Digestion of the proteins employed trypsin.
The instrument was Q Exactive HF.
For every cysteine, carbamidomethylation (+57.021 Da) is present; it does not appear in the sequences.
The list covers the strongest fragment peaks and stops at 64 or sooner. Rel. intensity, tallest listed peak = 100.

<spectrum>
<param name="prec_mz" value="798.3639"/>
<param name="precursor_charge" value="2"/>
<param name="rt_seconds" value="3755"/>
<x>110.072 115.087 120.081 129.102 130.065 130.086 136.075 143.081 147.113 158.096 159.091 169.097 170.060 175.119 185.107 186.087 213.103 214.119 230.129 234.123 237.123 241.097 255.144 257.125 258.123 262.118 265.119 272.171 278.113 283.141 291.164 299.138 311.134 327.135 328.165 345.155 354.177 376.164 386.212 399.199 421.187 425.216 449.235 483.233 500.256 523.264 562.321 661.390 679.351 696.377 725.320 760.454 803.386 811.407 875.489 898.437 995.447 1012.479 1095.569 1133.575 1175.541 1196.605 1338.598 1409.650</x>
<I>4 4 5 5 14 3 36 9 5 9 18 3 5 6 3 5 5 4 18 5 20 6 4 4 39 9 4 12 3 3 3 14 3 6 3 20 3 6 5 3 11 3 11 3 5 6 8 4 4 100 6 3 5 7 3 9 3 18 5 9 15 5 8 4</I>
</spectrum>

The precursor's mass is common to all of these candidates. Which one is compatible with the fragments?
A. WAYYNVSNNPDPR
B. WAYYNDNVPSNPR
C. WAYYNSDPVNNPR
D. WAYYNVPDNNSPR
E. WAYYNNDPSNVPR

WAYYNSDPVNNPR (C). The b and y ions that match come to 9 for A, 10 for B, 13 for C, 9 for D and 9 for E.

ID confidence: 99%
What each peak is:
136.075 → immonium Y
159.091 → immonium W
175.119 → y1
230.129 → a2
255.144 → y2-NH3
258.123 → b2
272.171 → y2
278.113 → int. YN
299.138 → int. YY-CO
327.135 → int. YY
386.212 → y3
421.187 → b3
425.216 → int. PVNN
483.233 → y4-NH3
500.256 → y4
679.351 → y6-NH3
696.377 → y6
811.407 → y7
898.437 → y8
995.447 → y9-NH3
1012.479 → y9
1175.541 → y10
1338.598 → y11
1409.650 → y12
Probably co-isolated: AAANATGYDVVLGTGSK (2+, m/z 797.91): b2 143.081, y1 147.113, b3 214.119, y3 291.164, b5 399.199, y5 449.235, y6 562.321, y7 661.390, y8 760.454, y11 1095.569, y12 1196.605